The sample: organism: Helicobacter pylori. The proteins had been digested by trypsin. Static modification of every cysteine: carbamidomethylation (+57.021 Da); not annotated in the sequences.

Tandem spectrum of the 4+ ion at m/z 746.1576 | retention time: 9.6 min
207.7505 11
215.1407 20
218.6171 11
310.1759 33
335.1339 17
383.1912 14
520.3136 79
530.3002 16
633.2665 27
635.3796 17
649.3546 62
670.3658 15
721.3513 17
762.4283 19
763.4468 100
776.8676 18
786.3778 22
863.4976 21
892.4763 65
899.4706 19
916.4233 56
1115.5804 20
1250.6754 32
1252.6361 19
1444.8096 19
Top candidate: NGYLMAIAPTSSISILVGTTQTIEPIYK
Posterior probability: 90%
Next best: -
Molecular formula: C135H221N31O42S; Bond coverage: 7 of 27; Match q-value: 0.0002; From protein: Ribonucleoside-diphosphate reductase subunit alpha (nrdA, P55982); Species: Helicobacter pylori; Order taken from the database: N1-Y3, L4-V17, G18-Q21, P25-I26, Y27-K28
Fragment annotation: 520.3136 [y4] | 649.3546 [y5] | 310.1759 [y2] | 1250.6754 [y11] | 633.2665 [b6-NH3] | 863.4976 [y7] | 215.1407 [int. TI] | 762.4283 [y6] | 1444.8096 [y13-H2O] | 335.1339 [b3]